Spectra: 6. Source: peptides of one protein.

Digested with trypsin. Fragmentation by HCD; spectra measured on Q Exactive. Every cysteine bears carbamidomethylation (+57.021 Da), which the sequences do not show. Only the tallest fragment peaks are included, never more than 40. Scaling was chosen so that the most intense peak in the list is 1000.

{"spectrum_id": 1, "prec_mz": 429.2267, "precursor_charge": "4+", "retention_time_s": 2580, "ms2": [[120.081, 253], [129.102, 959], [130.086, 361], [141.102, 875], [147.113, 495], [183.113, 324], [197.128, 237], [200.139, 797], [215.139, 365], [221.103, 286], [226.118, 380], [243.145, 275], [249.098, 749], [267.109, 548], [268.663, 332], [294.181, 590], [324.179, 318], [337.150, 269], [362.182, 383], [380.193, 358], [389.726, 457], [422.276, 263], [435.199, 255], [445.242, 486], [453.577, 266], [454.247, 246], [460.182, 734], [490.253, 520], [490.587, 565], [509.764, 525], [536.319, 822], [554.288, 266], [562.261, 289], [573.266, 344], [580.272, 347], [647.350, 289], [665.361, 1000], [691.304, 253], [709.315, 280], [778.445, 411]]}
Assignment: NLEHLAEELENKFK
P(correct): 0.99
Peak annotations:
| m/z | ion |
|---|---|
| 120.081 | imm F |
| 129.102 | y1-H2O |
| 130.086 | y1-NH3 |
| 147.113 | y1 |
| 200.139 | a2 |
| 243.145 | int NK |
| 249.098 | int EH-H2O |
| 267.109 | int EH |
| 268.663 | y4(2+) |
| 294.181 | y2 |
| 324.179 | y5-H2O(2+) |
| 362.182 | int LEH-H2O |
| 380.193 | int LEH |
| 389.726 | y6(2+) |
| 422.276 | y3 |
| 445.242 | y7-H2O(2+) |
| 454.247 | y7(2+) |
| 509.764 | y8-H2O(2+) |
| 536.319 | y4 |
| 554.288 | y9(2+) |
| 647.350 | y5-H2O |
| 665.361 | y5 |
| 778.445 | y6 |

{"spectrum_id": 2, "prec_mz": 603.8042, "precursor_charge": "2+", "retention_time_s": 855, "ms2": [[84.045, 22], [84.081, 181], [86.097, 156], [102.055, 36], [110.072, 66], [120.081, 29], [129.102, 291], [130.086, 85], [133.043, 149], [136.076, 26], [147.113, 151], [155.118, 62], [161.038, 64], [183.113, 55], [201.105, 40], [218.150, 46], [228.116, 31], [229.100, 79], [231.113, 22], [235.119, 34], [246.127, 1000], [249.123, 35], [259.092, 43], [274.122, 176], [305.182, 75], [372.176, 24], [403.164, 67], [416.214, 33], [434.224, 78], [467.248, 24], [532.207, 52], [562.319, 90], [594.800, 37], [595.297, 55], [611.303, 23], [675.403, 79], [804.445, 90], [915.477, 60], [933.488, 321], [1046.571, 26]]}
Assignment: CIEEIKESAK
P(correct): 0.99
Peak annotations:
| m/z | ion |
|---|---|
| 84.045 | imm E-H2O |
| 84.081 | imm K-NH3 |
| 86.097 | imm L/I |
| 102.055 | imm E |
| 129.102 | y1-H2O |
| 130.086 | y1-NH3 |
| 133.043 | a1 |
| 147.113 | y1 |
| 218.150 | y2 |
| 246.127 | a2 |
| 259.092 | int EE |
| 274.122 | b2 |
| 305.182 | y3 |
| 372.176 | int IEE |
| 403.164 | b3 |
| 416.214 | y4-H2O |
| 434.224 | y4 |
| 467.248 | y8(2+) |
| 532.207 | b4 |
| 562.319 | y5 |
| 594.800 | precursor-H2O(2+) |
| 595.297 | precursor-NH3(2+) |
| 675.403 | y6 |
| 804.445 | y7 |
| 915.477 | y8-H2O |
| 933.488 | y8 |
| 1046.571 | y9 |

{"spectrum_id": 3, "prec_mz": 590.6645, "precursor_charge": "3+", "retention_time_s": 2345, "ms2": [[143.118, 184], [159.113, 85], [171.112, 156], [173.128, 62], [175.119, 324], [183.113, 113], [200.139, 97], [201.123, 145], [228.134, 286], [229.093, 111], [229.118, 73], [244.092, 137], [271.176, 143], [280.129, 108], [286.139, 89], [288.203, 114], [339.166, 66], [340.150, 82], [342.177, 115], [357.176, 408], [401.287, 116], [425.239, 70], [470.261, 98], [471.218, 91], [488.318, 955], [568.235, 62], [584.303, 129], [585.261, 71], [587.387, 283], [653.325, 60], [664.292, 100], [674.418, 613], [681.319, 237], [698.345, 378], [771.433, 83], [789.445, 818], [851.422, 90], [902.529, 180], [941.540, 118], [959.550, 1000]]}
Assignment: INELNNIGLDSVSILR
P(correct): 0.99
Peak annotations:
| m/z | ion |
|---|---|
| 143.118 | int IG-CO |
| 171.112 | int IG |
| 173.128 | int SI-CO |
| 175.119 | y1 |
| 183.113 | int SI-H2O |
| 200.139 | a2 |
| 201.123 | int SI |
| 228.134 | b2 |
| 229.093 | int NN |
| 229.118 | int LD |
| 244.092 | int NE |
| 271.176 | y2-NH3 |
| 286.139 | int GLD |
| 288.203 | y2 |
| 339.166 | b3-H2O |
| 340.150 | b3-NH3 |
| 342.177 | int LNN |
| 357.176 | b3 |
| 401.287 | y3 |
| 470.261 | b4 |
| 471.218 | int NELN |
| 488.318 | y4 |
| 584.303 | b5 |
| 587.387 | y5 |
| 674.418 | y6 |
| 681.319 | b6-NH3 |
| 698.345 | b6 |
| 771.433 | y7-H2O |
| 789.445 | y7 |
| 851.422 | b8-NH3 |
| 902.529 | y8 |
| 941.540 | y9-H2O |
| 959.550 | y9 |

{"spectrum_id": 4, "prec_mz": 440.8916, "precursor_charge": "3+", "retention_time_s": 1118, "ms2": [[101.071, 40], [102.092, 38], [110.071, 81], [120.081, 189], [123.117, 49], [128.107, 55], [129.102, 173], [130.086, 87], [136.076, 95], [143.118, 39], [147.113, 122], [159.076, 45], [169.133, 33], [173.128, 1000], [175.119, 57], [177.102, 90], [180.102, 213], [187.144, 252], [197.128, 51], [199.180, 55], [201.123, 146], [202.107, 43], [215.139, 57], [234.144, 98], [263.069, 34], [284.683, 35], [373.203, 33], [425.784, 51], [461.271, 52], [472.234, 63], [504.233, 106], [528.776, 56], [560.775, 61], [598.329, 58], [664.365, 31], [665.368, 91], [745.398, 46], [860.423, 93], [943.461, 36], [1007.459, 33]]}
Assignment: SLIM(+15.99)DFHNLSK
P(correct): 0.99
Peak annotations:
| m/z | ion |
|---|---|
| 110.071 | imm H |
| 120.081 | imm F |
| 129.102 | y1-H2O |
| 130.086 | y1-NH3 |
| 147.113 | y1 |
| 173.128 | a2 |
| 201.123 | b2 |
| 234.144 | y2 |
| 263.069 | int M(+15.99)D |
| 373.203 | y6(2+) |
| 461.271 | y4 |
| 472.234 | y8-CH4SO(2+) |
| 504.233 | y8(2+) |
| 528.776 | y9-CH4SO(2+) |
| 560.775 | y9(2+) |
| 598.329 | y5 |
| 745.398 | y6 |
| 860.423 | y7 |
| 943.461 | y8-CH4SO |
| 1007.459 | y8 |

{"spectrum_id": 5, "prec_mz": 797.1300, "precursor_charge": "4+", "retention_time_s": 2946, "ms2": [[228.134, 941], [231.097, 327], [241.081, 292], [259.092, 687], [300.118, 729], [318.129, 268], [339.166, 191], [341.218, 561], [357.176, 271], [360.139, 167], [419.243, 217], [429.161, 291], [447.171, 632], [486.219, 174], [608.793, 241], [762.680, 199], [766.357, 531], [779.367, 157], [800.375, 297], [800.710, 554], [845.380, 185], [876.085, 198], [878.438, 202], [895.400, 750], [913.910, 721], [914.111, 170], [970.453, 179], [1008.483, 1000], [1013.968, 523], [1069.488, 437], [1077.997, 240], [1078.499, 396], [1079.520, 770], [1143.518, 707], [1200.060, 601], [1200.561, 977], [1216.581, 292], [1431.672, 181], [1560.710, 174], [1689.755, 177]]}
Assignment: STEEINILMQSIHEESQHAIESMEIMR
P(correct): 0.99
Peak annotations:
| m/z | ion |
|---|---|
| 228.134 | int IN |
| 231.097 | int TE |
| 241.081 | int EE-H2O |
| 259.092 | int EE |
| 300.118 | b3-H2O |
| 318.129 | b3 |
| 339.166 | int EIN-H2O |
| 341.218 | int INI |
| 357.176 | int EIN |
| 360.139 | int TEE |
| 419.243 | y3 |
| 429.161 | b4-H2O |
| 447.171 | b4 |
| 486.219 | int EEIN |
| 608.793 | y10(2+) |
| 762.680 | y19(3+) |
| 766.357 | y6 |
| 800.375 | y20(3+) |
| 800.710 | y20(3+) M+1 |
| 845.380 | y14(2+) |
| 876.085 | y22(3+) |
| 895.400 | y7 |
| 913.910 | y15(2+) |
| 970.453 | y16(2+) |
| 1008.483 | y8 |
| 1013.968 | y17(2+) |
| 1069.488 | y18-NH3(2+) |
| 1077.997 | y18(2+) |
| 1078.499 | y18(2+) M+1 |
| 1079.520 | y9 |
| 1143.518 | y19(2+) |
| 1200.060 | y20(2+) |
| 1200.561 | y20(2+) M+1 |
| 1216.581 | y10 |
| 1431.672 | y12 |
| 1560.710 | y13 |
| 1689.755 | y14 |

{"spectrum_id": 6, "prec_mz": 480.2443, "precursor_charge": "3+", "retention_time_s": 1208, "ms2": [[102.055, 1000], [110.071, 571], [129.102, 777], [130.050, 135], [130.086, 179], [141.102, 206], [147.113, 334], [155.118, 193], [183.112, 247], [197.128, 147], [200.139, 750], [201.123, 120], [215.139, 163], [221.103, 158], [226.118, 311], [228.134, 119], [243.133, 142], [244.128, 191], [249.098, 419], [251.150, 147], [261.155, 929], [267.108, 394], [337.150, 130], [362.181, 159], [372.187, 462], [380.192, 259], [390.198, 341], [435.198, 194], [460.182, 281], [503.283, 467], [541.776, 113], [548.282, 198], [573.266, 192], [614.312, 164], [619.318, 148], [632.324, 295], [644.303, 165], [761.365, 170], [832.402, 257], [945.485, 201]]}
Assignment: NLEHLAEELENK
P(correct): 0.99
Peak annotations:
| m/z | ion |
|---|---|
| 102.055 | imm E |
| 110.071 | imm H |
| 129.102 | y1-H2O |
| 130.086 | y1-NH3 |
| 147.113 | y1 |
| 200.139 | a2 |
| 215.139 | int LE-CO |
| 228.134 | b2 |
| 243.133 | int LE |
| 244.128 | y2-NH3 |
| 249.098 | int EH-H2O |
| 251.150 | int HL |
| 261.155 | y2 |
| 267.108 | int EH |
| 362.181 | int LEH-H2O |
| 372.187 | y3-H2O |
| 380.192 | int LEH |
| 390.198 | y3 |
| 503.283 | y4 |
| 541.776 | y9(2+) |
| 614.312 | y5-H2O |
| 632.324 | y5 |
| 761.365 | y6 |
| 832.402 | y7 |
| 945.485 | y8 |

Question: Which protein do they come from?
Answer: Methyl-accepting chemotaxis sensory transducer (Cthe_3156, A3DK72, Acetivibrio thermocellus).

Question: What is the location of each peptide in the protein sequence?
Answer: SLIMDFHNLSK (107-117), INELNNIGLDSVSILR (189-204), STEEINILMQSIHEESQHAIESMEIMR (283-309), CIEEIKESAK (388-397), NLEHLAEELENK (398-409), NLEHLAEELENKFK (398-411).

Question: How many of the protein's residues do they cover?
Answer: They account for 78 of the protein's 416 residues (19%).